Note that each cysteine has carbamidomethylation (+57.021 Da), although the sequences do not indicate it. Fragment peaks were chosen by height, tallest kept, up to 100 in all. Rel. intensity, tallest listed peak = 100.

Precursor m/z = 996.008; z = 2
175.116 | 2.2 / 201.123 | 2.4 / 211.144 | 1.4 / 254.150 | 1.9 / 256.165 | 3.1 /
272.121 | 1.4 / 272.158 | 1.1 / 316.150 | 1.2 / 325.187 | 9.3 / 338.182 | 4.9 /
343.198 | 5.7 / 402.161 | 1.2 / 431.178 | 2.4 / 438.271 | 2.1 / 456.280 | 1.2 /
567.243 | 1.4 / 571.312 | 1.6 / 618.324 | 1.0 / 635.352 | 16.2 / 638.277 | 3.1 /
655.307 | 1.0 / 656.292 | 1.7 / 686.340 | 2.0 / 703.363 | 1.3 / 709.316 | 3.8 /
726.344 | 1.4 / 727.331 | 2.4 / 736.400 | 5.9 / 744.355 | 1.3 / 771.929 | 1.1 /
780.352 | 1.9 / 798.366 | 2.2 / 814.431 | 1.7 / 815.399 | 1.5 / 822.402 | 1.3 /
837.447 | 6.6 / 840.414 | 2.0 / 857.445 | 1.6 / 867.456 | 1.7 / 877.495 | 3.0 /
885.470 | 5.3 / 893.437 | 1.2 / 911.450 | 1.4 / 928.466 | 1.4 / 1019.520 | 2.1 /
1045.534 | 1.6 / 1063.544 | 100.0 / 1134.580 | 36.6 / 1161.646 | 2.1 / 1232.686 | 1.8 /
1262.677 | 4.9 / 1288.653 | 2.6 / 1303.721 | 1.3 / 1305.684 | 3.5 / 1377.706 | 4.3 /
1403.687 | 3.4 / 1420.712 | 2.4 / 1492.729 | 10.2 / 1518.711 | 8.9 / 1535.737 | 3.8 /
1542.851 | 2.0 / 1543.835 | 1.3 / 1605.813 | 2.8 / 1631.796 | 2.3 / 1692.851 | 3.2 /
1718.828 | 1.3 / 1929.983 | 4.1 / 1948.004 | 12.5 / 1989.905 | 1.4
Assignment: AAISLDDK[Carbamyl]APETTPTVYR 90%
Mods: carbamylation on K8 | Share of listed intensity explained: 71% | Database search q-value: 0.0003 | Observed mass: 1990.001 Da
Fragment ions:
175.116,y1
201.123,internal-IS
256.165,b3
316.150,internal-SLD
325.187,b4-H2O
338.182,y2
343.198,b4
402.161,internal-DDK[Carbamyl]
431.178,internal-SLDD
438.271,b5-H2O
456.280,b5
571.312,b6
618.324,y5-NH3
635.352,y5
686.340,b7
736.400,y6
837.447,y7
840.414,b8-NH3
857.445,b8
911.450,b9-NH3
928.466,b9
1045.534,y9-H2O
1063.544,y9
1134.580,y10
1288.653,y11-NH3
1305.684,y11
1403.687,y12-NH3
1420.712,y12
1518.711,y13-NH3
1535.737,y13
1631.796,y14-NH3
1718.828,y15-NH3

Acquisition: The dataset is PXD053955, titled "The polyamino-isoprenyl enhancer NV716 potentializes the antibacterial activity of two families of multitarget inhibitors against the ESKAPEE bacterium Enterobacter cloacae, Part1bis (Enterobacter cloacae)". The sample under study is from Enterobacter cloacae. Recorded for this sample: strain: ATCC 23355; material: cell lysate; extract: streptavidin enrichment of click-labelled proteins. Protein digestion was performed with trypsin. Run on Q Exactive Plus. Fragment peaks have been charge-reduced to 1+ wherever their charge could be determined.